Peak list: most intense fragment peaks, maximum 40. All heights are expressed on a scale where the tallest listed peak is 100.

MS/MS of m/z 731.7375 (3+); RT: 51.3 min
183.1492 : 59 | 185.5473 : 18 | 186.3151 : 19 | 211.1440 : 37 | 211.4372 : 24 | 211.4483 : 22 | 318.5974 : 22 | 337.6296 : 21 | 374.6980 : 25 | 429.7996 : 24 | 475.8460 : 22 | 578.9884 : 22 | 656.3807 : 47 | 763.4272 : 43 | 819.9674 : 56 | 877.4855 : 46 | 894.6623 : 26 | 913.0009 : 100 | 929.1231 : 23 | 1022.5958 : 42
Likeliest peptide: ASPIADLVDAANIVSLSRPGAR
P(correct): 0.60
Observed mass: 2192.191 Da
Explained peaks: 183.1492 = internal-PI-CO, 211.1440 = internal-PI, 656.3807 = y13++, 763.4272 = y15++, 819.9674 = y16++, 877.4855 = y17++, 913.0009 = y18++

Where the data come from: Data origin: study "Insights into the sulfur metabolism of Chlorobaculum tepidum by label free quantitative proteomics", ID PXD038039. The sample derives from Chlorobaculum tepidum TLS. Sample conditions: material: extracellular sulfur globules; time: 40 hours post incubation. The peptides come from proteins digested with trypsin. Fragmentation was done with HCD.